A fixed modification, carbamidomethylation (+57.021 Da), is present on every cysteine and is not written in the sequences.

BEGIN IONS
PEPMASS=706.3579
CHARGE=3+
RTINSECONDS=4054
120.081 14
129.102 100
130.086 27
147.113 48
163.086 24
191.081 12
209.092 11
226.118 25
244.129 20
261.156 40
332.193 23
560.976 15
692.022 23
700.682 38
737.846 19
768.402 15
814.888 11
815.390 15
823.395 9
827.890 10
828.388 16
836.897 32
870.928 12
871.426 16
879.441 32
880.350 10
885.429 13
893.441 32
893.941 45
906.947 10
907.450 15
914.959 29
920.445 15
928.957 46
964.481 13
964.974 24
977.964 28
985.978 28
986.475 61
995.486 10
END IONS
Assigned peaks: {"147.113": "y1 +K", "261.156": "y2 +N", "332.193": "y3 +A", "560.976": "y15 3+", "191.081": "b1 +(+43.01)-F", "737.846": "b12 2+", "836.897": "b14 2+ +PT", "893.441": "b15 2+ +I", "928.957": "b16 2+ +A", "985.978": "b17 2+ +N", "129.102": "y1-H2O", "130.086": "y1-NH3", "244.129": "y2-NH3", "827.890": "b14-H2O 2+", "828.388": "b14-NH3 2+", "920.445": "b16-NH3 2+", "163.086": "a1", "700.682": "precursor-NH3 3+", "120.081": "F immonium", "893.941": "b15 2+ isotope", "986.475": "b17 2+ isotope"}
Top candidate: (+43.01)-FMDERGTPLNRNPTIANK 0.35

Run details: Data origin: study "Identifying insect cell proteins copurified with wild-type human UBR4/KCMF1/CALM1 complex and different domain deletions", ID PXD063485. The specimen is from Trichoplusia ni. Sample conditions: strain: High Five cells; material: purified recombinant human UBR4/KCMF1/CALM1 complex with copurified insect proteins; extract: HisTrap affinity and size-exclusion purification. The protein sample was treated with trypsin for digestion. Fragmentation was carried out by HCD, with Orbitrap Exploris 480 as the instrument.